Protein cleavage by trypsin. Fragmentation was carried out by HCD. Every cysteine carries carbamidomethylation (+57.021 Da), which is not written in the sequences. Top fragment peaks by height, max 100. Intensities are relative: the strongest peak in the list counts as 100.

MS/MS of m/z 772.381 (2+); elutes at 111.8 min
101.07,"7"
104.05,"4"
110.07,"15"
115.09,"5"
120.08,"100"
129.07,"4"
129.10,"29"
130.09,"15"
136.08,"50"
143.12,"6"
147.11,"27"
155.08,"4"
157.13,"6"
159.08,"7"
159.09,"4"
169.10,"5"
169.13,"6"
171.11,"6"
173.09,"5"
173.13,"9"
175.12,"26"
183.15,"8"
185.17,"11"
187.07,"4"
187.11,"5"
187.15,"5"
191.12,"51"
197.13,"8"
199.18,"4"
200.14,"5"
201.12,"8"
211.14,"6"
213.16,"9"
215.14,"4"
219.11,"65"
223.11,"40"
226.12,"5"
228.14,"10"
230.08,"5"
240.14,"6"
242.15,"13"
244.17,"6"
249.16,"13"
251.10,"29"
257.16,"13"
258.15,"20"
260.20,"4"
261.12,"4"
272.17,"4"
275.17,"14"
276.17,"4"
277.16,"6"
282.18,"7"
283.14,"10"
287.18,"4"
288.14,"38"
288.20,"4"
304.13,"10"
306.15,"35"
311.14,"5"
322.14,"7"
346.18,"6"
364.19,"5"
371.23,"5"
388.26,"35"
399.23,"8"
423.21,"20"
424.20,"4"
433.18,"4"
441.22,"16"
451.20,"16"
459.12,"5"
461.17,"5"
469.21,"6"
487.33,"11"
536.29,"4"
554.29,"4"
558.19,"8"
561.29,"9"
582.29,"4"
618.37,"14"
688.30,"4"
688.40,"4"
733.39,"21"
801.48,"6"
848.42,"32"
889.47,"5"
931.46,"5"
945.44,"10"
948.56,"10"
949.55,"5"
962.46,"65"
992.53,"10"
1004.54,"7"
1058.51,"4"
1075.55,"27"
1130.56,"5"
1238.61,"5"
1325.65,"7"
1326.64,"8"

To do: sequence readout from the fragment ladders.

The precursor ion at m/z 772.381 carries charge 2+, so its neutral mass is 1542.747 Da.

The y ladder begins at 19.018 (water plus a proton) and is read from the C-terminus:
y1 147.11: +128.09 = K
y2 275.17: +128.06 = Q
y3 388.26: +113.09 = L/I
y4 487.33: +99.07 = V
y5 618.37: +131.04 = M
y6 733.39: +115.02 = D
y7 848.42: +115.03 = maybe D
y8 962.46: +114.04 = N
y9 1075.55: +113.09 = L/I
y10 1238.61: +163.06 = Y
y11 1325.65: +87.04 = S
From the last y ion to the intact peptide (MH+): 218.10 = a gap (could be A + F, in either order)

b ions, from the N-terminus, starting at a proton (1.007):
b2 219.11: +218.10 = a gap (could be A + F, in either order)
b3 306.15: +87.04 = S
b4 469.21: +163.06 = Y
b5 582.29: +113.08 = L/I

What the steps support is [218.10]SYLN[115.03]DMVLQK; they leave the rest open. L is written for L/I.

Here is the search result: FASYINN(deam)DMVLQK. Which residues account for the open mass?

The gap of 218.10 is FA, calculated 218.106.
The gap of 115.03 is N(deam), calculated 115.027.
The peptide's calculated mass is 1542.739 Da.

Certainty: 0.99
Annotated peaks: 120.08 is imm F | 962.46 is y8 | 219.11 is b2 | 191.12 is a2 | 136.08 is imm Y | 223.11 is internal SY-28 | 288.14 is b3-18 | 306.15 is b3 | 388.26 is y3 | 848.42 is y7 | 251.10 is internal SY | 129.10 is y1-18 | 147.11 is y1 | 1075.55 is y9 | 733.39 is y6 | 258.15 is y2-17 | 451.20 is b4-18 | 441.22 is a4 | 130.09 is y1-17 | 275.17 is y2 | 618.37 is y5 | 257.16 is y2-18 | 249.16 is internal YI-28 | 242.15 is internal LQ | 487.33 is y4 | 185.17 is internal VL-28 | 945.44 is y8-17 | 304.13 is internal ASY-18 | 228.14 is internal IN | 213.16 is internal VL | 159.08 is internal AS | 101.07 is imm Q | 322.14 is internal ASY | 1325.65 is y11 | 469.21 is b4 | 277.16 is internal YI | 346.18 is internal SYI-18 | 364.19 is internal SYI | 461.17 is internal N(deam)DMV | 1238.61 is y10 | 230.08 is internal NN(deam) | 371.23 is y3-17 | 200.14 is internal IN-28 | 104.05 is imm M | 1058.51 is y9-17 | 582.29 is b5